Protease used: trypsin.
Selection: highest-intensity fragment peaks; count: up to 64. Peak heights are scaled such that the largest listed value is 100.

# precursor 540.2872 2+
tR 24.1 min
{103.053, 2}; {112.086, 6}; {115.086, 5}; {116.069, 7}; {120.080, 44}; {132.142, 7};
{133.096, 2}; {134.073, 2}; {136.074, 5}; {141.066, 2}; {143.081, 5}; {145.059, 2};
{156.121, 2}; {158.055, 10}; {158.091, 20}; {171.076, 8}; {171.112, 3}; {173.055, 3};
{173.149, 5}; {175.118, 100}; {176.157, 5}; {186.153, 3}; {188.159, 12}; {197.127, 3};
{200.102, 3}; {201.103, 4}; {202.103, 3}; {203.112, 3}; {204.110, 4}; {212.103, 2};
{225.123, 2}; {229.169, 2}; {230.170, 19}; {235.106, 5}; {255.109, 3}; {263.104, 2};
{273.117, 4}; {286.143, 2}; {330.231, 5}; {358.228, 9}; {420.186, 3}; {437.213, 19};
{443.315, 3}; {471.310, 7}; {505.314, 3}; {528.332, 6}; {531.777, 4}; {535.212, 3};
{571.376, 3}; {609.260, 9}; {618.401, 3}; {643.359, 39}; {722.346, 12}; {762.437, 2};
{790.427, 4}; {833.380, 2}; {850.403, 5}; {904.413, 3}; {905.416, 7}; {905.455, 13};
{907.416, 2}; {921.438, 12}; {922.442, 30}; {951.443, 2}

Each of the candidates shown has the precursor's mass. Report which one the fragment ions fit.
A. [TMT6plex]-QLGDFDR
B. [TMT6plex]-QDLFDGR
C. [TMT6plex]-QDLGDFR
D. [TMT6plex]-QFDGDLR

Which one? A, [TMT6plex]-QLGDFDR. Matched fragment ions of the b and y series: 10 for A, 4 for B, 6 for C and 4 for D.

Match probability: 98%
Identified fragments:
| m/z | ion |
|---|---|
| 112.086 | immonium R-NH3 |
| 120.080 | immonium F |
| 145.059 | internal-GD-CO |
| 158.091 | y1-NH3 |
| 171.112 | internal-LG |
| 173.055 | internal-GD |
| 175.118 | y1 |
| 230.170 | whole tag |
| 235.106 | internal-DF-CO |
| 263.104 | internal-DF |
| 273.117 | y2-NH3 |
| 330.231 | a1 |
| 358.228 | b1 |
| 420.186 | y3-NH3 |
| 437.213 | y3 |
| 443.315 | a2 |
| 471.310 | b2 |
| 528.332 | b3 |
| 531.777 | prec-NH3^2+ |
| 535.212 | y4-NH3 |
| 609.260 | y5 |
| 643.359 | b4 |
| 722.346 | y6 |
| 762.437 | a5 |
| 790.427 | b5 |
| 905.455 | b6 |